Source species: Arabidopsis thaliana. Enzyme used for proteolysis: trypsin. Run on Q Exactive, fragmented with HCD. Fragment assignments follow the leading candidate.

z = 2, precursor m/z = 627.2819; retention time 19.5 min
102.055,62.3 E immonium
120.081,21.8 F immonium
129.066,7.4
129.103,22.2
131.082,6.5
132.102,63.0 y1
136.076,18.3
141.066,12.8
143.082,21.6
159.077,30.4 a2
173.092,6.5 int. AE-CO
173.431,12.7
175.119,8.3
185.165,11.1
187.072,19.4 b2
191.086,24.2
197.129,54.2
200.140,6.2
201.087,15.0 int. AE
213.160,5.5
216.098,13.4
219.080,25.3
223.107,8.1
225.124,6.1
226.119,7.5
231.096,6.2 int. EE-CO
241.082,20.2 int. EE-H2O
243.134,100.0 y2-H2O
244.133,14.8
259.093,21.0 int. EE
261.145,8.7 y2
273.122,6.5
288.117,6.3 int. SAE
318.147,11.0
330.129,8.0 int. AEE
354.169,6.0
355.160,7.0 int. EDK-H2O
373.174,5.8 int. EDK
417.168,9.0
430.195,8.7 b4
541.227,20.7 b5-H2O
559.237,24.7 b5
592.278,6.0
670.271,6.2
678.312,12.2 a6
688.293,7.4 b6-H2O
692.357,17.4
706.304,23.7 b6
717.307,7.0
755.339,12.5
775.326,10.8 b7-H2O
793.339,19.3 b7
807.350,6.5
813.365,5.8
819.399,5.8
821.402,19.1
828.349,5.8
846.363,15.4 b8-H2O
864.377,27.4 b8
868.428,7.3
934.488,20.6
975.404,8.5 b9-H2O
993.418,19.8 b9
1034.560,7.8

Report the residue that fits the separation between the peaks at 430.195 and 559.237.
The gap equals 129.042 and corresponds to glutamate (E), which has a residue mass of 129.043.

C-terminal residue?
Leucine or isoleucine (L/I)

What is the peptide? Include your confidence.
GEDKEFSAEEI
Reliability: 99%
Not ruled out: n/a

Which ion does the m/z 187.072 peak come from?
You are looking at b2 at m/z 187.072, which corresponds to the first 2 residues (GE), charge 1+.